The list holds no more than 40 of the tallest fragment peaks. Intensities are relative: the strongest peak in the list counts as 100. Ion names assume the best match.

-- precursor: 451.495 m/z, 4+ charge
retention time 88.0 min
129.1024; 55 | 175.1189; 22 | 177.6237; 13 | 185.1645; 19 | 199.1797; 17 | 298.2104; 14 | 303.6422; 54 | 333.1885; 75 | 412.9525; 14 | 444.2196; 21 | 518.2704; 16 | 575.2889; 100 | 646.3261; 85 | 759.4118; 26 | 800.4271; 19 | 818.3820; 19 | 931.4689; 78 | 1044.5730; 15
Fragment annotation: y6 = 575.2889, y7 = 646.3261, b8 = 931.4689, y3 = 333.1885, y8 = 759.4118, y1 = 175.1189, y4-NH3 = 444.2196, b7 = 818.3820, y5 = 518.2704, internal LAL = 298.2104
Peptide call: MKNEMLALILAGGQGTR
Confidence: very strong
Lower-ranked matches: none
PTMs: none | Explained intensity: 69% | Cleavages seen: 8 of 16 | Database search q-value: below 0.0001 | Source protein: Glucose-1-phosphate adenylyltransferase (glgC, Q8DT53) | Protein positions: 1-17 | Organism: Streptococcus mutans | Neutral mass: 1801.951 Da

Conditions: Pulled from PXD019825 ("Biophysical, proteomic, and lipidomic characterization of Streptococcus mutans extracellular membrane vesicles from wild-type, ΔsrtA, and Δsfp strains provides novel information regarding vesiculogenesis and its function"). This sample is of Streptococcus mutans serotype C origin. Sample details: material: cytoplasmic membrane; medium: Terleckyj defined medium; genotype: srtA deletion. The proteins underwent trypsin digestion. Run on Q Exactive HF.